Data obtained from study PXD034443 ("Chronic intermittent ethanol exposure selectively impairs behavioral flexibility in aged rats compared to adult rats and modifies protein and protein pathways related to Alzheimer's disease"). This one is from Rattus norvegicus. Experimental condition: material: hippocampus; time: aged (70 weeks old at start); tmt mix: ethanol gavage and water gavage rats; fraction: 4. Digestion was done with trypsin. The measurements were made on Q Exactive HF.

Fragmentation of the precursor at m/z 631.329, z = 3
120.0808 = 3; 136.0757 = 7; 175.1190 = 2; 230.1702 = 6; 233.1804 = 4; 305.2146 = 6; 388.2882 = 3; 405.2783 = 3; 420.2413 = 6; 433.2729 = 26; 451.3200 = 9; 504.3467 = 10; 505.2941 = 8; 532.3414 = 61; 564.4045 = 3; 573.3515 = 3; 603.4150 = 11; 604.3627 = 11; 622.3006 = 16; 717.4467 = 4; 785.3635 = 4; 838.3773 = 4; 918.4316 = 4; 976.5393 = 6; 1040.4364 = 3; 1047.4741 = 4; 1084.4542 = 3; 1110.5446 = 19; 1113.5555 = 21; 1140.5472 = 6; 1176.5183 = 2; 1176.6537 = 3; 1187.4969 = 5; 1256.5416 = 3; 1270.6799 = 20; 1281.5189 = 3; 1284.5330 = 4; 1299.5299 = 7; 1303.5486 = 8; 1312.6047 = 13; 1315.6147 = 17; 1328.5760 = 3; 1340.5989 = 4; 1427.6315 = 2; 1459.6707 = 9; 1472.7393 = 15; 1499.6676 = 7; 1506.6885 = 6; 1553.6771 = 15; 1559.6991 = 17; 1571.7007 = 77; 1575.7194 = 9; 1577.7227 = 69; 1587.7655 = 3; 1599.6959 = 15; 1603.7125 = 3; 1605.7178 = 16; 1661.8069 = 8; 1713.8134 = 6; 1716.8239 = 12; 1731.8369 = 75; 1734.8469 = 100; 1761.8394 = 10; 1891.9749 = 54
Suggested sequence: no confident match